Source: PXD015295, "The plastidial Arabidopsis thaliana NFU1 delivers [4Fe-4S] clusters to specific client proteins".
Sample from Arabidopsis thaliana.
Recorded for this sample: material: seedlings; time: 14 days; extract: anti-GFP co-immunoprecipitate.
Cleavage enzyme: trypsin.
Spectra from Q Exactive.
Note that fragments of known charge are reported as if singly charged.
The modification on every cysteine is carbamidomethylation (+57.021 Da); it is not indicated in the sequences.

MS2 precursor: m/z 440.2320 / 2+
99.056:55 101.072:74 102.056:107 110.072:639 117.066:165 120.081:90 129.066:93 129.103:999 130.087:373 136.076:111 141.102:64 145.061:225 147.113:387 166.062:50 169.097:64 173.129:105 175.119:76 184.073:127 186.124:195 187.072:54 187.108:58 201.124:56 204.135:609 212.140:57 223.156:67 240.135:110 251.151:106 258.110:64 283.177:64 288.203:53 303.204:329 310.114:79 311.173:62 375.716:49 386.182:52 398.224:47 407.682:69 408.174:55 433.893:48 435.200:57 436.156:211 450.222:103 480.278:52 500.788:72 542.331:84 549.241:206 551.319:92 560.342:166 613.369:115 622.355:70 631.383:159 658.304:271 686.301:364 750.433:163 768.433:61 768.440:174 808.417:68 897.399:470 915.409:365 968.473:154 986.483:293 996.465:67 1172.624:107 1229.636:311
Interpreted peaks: {"y1 +K": 147.113, "y4 +GYI": 480.278, "y5 +A": 551.319, "y6 +A": 622.355, "y8 +GE": 808.417, "b2 +AG": 129.066, "b3 +E": 258.110, "y1-H2O": 129.103, "y1-NH3": 130.087, "a2": 101.072, "immonium E": 102.056, "immonium Y": 136.076}
Shortlist:
  AGEAAGYIK [90%]
PTMs: none | Molecular formula: C39H62N10O13 | Calculated mass: 878.4498 Da | Mass error: -0.4 ppm | Matched intensity: 24% | Backbone bonds with an ion: 6 of 8 | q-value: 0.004 | Observed mass: 878.449 Da | Order not shown by the fragments: G6-I8